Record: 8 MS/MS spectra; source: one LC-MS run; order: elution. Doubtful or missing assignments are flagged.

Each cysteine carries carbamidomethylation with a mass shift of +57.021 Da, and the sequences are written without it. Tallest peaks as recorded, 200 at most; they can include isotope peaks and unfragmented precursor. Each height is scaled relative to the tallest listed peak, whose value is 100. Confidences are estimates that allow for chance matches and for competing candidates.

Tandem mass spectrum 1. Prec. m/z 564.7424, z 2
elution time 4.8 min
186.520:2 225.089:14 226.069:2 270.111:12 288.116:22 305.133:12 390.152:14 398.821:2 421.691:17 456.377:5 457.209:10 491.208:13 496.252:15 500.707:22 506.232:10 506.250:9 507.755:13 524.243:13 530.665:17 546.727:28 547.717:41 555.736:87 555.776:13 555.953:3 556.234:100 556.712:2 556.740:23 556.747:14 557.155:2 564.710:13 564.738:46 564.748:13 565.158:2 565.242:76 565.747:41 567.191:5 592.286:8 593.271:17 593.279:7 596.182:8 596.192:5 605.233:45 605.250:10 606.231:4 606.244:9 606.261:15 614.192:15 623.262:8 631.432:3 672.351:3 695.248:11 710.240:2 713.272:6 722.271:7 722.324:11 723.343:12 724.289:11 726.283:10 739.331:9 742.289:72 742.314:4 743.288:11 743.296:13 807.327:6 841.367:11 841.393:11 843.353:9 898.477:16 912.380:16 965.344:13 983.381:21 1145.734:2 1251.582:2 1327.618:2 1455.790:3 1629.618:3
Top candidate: ESAVHSQY[+79.9663]K (99%)
Assignments: 605.233: y4, 742.289: y5, 841.367: y6, 912.380: y7, 288.116: b3, 524.243: b5, 739.331: b7, 724.289: y5-H2O, 491.208: y8-H2O++, 270.111: b3-H2O, 506.232: b5-H2O, 593.271: b6-H2O, 722.324: b7-NH3, 965.344: b8-NH3, 496.252: a5, 555.736: parent-H2O++, 556.234: parent-NH3++, 564.738: parent++, 596.182: int HSQY[+79.9663], 556.740: parent-NH3++ isotope, 606.231: y4 isotope, 743.288: y5 isotope, 743.296: y5 isotope

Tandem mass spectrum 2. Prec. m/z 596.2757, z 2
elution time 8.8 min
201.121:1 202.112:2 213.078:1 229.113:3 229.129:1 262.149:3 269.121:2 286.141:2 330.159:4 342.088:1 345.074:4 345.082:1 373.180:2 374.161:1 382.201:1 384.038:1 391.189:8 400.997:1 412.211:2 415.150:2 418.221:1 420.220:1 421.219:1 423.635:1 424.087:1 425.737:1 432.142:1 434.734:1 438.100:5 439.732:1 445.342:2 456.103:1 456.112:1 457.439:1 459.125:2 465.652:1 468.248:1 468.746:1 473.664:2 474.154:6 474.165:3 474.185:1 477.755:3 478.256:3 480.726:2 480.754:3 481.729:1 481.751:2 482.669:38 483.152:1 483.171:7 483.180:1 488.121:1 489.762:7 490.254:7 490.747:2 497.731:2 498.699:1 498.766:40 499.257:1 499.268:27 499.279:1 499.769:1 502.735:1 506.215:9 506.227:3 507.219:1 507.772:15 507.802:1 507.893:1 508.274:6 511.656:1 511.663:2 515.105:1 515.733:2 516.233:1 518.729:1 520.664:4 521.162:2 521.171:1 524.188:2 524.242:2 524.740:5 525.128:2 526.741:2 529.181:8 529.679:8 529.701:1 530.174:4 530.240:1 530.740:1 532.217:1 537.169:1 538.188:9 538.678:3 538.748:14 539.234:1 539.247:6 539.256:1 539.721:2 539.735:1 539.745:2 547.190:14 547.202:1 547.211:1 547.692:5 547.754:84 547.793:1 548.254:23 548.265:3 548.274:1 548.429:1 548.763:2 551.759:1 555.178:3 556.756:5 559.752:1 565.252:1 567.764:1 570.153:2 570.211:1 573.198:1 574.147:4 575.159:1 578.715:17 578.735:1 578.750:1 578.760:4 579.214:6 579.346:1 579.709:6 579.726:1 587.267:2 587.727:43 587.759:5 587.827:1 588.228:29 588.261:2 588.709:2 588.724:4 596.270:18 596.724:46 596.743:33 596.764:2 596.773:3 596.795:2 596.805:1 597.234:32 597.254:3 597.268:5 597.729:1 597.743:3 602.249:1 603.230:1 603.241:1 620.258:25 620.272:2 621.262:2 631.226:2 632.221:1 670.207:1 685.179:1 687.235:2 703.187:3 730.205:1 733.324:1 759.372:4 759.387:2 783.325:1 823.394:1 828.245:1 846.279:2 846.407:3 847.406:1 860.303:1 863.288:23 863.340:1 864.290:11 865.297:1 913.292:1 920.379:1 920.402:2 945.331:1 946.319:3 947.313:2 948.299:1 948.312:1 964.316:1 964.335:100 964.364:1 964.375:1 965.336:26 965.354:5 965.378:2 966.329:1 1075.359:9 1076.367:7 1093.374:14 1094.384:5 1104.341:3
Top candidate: SKCGPVGSDER (50%)
Assignments: 506.215: y4, 759.372: y7, 530.240: b5, 587.267: parent-H2O++, 587.759: parent-NH3++, 596.270: parent++, 507.219: y4 isotope, 588.261: parent-NH3++ isotope

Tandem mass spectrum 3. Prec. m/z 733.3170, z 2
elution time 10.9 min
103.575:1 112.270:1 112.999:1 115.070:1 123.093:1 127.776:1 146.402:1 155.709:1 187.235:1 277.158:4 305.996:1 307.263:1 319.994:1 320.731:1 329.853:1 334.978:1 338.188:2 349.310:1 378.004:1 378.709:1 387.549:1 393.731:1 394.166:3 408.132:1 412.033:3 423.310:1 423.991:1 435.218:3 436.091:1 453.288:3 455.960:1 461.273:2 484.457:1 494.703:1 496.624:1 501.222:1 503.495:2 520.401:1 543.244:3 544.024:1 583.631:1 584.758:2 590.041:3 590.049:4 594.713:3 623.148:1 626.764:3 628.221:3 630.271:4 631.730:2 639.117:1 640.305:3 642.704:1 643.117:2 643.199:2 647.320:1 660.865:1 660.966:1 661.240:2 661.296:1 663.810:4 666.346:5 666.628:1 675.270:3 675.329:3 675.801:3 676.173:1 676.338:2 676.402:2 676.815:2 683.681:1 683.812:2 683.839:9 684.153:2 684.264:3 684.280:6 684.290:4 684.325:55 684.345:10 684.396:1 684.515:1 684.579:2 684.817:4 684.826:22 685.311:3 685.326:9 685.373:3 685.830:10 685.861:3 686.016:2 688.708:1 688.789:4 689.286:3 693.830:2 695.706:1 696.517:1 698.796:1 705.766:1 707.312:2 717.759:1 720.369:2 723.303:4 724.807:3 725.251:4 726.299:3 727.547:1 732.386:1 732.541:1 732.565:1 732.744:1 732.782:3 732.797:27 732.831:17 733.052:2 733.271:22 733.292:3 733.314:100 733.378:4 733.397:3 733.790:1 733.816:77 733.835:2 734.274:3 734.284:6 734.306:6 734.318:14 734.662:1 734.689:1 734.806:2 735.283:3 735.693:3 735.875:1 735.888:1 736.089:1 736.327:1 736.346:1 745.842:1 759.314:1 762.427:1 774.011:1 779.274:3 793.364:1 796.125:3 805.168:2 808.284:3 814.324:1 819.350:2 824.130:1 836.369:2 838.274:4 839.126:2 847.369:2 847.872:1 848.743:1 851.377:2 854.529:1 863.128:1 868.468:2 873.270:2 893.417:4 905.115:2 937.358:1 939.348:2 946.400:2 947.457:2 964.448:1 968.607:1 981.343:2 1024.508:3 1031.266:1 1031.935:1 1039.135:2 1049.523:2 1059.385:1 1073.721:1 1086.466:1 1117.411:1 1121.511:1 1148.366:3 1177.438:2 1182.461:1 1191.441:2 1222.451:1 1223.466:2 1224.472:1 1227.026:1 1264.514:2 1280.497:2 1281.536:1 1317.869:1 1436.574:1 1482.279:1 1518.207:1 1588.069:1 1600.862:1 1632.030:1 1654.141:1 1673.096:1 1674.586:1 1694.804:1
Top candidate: KENEEEPQS[+79.9663]APK (85%)
Assignments: 707.312: y6, 836.369: y7, 501.222: b4, 630.271: b5, 759.314: b6, 1222.451: b10, 1191.441: y10-NH3, 684.325: parent-H3PO4++, 724.807: parent-NH3++, 733.314: parent++

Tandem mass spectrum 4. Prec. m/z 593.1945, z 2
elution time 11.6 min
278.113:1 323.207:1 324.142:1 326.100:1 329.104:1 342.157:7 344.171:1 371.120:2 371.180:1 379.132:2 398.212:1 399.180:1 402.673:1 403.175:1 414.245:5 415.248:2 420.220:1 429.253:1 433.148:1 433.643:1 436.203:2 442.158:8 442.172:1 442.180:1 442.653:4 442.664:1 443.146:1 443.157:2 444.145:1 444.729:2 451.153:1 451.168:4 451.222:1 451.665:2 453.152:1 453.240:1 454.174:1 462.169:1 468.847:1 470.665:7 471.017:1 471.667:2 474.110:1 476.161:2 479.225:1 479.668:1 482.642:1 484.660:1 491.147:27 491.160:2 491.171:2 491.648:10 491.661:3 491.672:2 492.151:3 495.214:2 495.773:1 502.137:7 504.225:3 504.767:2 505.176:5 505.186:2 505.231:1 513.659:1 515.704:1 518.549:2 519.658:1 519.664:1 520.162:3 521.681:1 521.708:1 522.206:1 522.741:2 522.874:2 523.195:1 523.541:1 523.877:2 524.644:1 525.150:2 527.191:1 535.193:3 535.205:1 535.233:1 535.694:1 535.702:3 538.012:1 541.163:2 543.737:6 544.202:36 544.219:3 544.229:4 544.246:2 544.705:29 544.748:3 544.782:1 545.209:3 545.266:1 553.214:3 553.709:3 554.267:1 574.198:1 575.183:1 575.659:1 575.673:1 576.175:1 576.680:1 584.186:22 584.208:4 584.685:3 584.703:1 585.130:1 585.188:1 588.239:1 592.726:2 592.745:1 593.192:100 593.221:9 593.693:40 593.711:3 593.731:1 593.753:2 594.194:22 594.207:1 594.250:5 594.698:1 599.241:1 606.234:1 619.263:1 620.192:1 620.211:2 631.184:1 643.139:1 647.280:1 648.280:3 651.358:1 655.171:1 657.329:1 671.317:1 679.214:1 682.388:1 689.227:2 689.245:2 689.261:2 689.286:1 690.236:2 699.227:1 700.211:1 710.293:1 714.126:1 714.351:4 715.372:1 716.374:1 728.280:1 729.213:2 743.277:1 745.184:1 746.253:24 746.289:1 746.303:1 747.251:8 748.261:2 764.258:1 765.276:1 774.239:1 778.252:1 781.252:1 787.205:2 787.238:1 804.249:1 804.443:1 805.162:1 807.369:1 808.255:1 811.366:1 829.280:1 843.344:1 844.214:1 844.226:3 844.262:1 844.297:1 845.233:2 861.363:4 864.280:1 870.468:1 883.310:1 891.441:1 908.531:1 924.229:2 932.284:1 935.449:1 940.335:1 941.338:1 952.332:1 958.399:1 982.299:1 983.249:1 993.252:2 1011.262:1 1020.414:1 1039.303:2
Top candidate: FGHGS[+79.9663]DY[+79.9663]SR (98%)
Assignments: 505.176: y3, 620.211: y4, 787.205: y5, 844.226: y6, 491.147: y7++, 519.664: y8++, 342.157: b3, 399.180: b4, 924.229: b7, 1011.262: b8, 689.227: y5-H3PO4, 746.253: y6-H3PO4, 883.310: y7-H3PO4, 442.158: y7-H3PO4++, 482.642: y7-NH3++, 940.335: y8-H3PO4, 470.665: y8-H3PO4++, 324.142: b3-H2O, 993.252: b8-H2O, 371.180: a4, 544.202: parent-H3PO4++, 584.186: parent-H2O++, 593.192: parent++, 491.648: y7++ isotope, 492.151: y7++ 2nd isotope, 584.685: parent-H2O++ isotope, 585.188: parent-H2O++ 2nd isotope, 593.693: parent++ isotope, 747.251: y6-H3PO4 isotope, 748.261: y6-H3PO4 2nd isotope, 845.233: y6 isotope, 941.338: y8-H3PO4 isotope

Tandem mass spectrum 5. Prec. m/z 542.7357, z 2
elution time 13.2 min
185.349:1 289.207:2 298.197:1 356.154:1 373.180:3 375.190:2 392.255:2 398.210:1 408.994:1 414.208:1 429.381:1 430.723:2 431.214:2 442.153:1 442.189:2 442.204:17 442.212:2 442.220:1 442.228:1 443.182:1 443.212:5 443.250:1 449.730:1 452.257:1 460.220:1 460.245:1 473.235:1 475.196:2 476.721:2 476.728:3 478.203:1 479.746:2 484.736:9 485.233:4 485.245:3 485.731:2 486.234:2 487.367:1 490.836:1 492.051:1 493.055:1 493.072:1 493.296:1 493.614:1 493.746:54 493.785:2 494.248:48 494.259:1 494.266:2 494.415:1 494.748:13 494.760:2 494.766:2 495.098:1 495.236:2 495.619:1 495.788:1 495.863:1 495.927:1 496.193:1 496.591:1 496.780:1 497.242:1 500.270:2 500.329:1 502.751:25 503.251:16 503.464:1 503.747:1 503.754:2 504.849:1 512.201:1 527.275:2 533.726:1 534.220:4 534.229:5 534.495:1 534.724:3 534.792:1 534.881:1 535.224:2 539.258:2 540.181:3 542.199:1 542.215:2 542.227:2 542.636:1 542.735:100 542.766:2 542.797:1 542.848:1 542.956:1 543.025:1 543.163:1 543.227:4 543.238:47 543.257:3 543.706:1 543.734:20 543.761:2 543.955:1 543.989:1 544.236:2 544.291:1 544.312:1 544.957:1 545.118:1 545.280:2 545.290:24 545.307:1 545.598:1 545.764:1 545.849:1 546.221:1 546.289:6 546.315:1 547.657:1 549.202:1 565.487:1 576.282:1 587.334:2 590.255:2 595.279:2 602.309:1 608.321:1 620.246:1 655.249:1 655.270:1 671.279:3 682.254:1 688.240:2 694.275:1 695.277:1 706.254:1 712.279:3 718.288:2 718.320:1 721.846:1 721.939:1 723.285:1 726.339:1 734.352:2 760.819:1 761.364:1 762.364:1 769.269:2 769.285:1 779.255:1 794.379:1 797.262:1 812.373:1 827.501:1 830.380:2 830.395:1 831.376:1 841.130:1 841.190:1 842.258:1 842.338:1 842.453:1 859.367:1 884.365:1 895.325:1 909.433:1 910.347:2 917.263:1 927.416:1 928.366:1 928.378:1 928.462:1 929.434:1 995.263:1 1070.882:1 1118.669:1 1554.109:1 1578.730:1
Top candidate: RSES[+79.9663]PCLR (99%)
Assignments: 545.290: y4, 712.279: y5, 928.366: y7, 373.180: b3, 540.181: b4, 797.262: b6, 910.347: b7, 431.214: y3-NH3, 527.275: y4-H2O, 694.275: y5-H2O, 830.380: y7-H3PO4, 356.154: b3-NH3, 442.204: b4-H3PO4, 539.258: b5-H3PO4, 779.255: b6-H2O, 812.373: b7-H3PO4, 769.269: a6, 493.746: parent-H3PO4++, 533.726: parent-H2O++, 534.220: parent-NH3++, 542.735: parent++, 494.248: parent-H3PO4++ isotope, 534.724: parent-NH3++ isotope, 535.224: parent-NH3++ 2nd isotope, 831.376: y7-H3PO4 isotope

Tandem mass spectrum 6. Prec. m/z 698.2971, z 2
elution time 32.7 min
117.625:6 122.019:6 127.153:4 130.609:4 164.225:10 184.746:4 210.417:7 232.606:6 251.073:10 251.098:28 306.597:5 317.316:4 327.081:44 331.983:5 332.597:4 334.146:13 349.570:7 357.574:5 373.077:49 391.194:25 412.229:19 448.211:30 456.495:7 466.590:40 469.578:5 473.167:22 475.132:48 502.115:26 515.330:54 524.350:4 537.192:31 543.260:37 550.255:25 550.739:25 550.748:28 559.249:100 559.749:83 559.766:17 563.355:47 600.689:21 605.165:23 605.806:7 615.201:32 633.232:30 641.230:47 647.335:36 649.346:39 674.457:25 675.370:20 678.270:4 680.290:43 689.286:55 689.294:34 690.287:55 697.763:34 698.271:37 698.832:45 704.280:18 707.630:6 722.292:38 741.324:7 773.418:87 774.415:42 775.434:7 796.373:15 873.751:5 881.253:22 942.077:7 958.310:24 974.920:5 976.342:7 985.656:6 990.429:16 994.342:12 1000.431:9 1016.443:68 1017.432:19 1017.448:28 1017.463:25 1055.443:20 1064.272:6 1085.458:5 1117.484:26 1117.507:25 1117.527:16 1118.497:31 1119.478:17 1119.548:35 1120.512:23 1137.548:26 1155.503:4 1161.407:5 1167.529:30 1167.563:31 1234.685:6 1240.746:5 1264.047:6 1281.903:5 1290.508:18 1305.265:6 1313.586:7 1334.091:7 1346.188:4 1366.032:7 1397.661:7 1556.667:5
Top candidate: DYTY[+79.9663]EELLNR (99%)
Assignments: 515.330: y4, 773.418: y6, 1016.443: y7, 1117.484: y8, 559.249: y8++, 881.253: b6, 994.342: b7, 550.739: y8-NH3++, 605.165: b4-H2O, 689.286: parent-H2O++, 615.201: int Y[+79.9663]EEL, 559.749: y8++ isotope, 774.415: y6 isotope, 1017.448: y7 isotope, 1118.497: y8 isotope

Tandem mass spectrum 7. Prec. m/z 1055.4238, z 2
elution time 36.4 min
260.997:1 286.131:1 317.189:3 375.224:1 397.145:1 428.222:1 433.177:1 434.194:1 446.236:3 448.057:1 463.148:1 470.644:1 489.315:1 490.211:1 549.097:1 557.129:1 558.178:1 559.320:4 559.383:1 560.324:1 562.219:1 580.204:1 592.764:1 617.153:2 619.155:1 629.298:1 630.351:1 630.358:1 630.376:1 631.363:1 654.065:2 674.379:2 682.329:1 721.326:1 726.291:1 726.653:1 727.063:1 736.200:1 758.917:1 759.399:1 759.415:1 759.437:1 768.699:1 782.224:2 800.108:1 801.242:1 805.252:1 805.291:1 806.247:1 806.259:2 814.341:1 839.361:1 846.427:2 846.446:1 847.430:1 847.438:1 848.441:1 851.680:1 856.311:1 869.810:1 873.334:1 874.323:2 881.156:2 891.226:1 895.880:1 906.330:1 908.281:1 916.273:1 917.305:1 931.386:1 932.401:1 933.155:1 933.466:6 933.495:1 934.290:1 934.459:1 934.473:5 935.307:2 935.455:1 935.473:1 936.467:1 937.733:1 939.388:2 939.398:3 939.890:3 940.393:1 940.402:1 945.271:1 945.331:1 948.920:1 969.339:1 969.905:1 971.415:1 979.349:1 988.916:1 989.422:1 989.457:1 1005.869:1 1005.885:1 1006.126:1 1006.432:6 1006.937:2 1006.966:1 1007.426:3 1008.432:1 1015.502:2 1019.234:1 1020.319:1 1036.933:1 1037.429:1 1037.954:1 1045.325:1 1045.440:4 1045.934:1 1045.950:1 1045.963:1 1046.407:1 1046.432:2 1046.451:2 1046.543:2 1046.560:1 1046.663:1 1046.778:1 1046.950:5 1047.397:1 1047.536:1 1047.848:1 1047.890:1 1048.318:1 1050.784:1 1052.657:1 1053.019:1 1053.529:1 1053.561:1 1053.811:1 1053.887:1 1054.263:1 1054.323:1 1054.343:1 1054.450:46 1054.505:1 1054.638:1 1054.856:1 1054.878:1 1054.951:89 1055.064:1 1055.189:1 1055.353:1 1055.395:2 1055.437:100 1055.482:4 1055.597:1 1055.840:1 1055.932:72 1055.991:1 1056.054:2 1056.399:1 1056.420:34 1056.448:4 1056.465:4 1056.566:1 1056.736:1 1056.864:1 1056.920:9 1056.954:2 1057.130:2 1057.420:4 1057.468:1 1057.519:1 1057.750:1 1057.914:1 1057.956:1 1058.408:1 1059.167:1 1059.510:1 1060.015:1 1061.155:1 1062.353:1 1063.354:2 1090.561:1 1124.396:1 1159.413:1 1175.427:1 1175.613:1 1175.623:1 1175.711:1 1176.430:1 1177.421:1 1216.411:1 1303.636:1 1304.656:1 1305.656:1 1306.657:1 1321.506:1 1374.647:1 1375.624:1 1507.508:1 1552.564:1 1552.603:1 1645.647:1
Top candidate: DGSGDS[+79.9663]HPDFPEDADIDLK (65%) / DGS[+79.9663]GDSHPDFPEDADIDLK (25%)
Assignments, taking the likeliest candidate: 375.224: y3, 674.379: y6, 1015.502: y9, 1374.647: y12, 736.200: b7, 1507.508: b14, 948.920: y18-H3PO4++, 988.916: y18-H2O++, 1006.432: parent-H3PO4++, 1046.407: parent-H2O++, 989.422: y18-H2O++ isotope, 1006.937: parent-H3PO4++ isotope

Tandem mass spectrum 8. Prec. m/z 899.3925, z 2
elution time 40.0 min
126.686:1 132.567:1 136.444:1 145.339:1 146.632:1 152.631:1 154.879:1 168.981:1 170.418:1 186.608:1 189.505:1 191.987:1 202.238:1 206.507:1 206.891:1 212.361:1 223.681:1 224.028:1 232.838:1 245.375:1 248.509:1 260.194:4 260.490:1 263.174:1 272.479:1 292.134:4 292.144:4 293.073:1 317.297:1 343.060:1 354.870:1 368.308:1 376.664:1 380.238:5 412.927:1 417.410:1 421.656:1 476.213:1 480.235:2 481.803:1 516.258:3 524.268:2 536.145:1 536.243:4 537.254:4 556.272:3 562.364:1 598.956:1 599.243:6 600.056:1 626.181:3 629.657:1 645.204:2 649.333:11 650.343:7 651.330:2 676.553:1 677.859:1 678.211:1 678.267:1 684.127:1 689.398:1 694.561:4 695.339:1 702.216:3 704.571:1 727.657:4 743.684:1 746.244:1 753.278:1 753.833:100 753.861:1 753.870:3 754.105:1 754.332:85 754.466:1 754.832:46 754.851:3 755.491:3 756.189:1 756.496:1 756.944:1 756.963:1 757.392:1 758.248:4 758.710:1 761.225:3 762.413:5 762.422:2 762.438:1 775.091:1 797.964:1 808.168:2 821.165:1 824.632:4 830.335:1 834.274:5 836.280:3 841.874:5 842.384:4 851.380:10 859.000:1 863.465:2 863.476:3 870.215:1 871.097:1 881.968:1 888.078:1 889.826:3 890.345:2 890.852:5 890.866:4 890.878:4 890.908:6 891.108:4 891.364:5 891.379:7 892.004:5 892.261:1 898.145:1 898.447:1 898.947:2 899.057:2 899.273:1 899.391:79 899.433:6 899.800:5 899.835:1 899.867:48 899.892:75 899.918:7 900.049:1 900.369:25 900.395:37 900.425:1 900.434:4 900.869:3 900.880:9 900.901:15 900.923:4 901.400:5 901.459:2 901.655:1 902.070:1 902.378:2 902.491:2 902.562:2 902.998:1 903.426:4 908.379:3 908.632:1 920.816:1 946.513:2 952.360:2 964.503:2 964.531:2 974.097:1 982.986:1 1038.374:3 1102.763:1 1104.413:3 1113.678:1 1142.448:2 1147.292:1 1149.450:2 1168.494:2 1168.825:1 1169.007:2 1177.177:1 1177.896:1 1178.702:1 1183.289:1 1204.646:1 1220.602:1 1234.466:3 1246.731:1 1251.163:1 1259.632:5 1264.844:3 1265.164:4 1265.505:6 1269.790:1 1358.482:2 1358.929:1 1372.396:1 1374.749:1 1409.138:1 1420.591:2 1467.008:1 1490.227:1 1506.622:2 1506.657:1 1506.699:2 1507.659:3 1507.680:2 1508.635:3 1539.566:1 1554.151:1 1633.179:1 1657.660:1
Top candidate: YQPSY[+79.9663]DTTILTEMR (99%)
Assignments: 536.243: y4, 649.333: y5, 762.422: y6, 863.465: y7, 964.503: y8, 1506.657: y12, 753.833: y12++, 292.134: b2, 476.213: b4, 834.274: b6, 1149.450: b9, 946.513: y8-H2O, 702.216: b5-NH3, 890.878: parent-NH3++, 899.391: parent++

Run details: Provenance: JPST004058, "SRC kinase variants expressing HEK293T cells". Organism of origin: Homo sapiens. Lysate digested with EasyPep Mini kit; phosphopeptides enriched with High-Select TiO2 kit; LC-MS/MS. Experimental condition: strain: HEK293T; material: cell lysate; extract: TiO2 phosphopeptide enrichment. Proteins were cut into peptides with trypsin.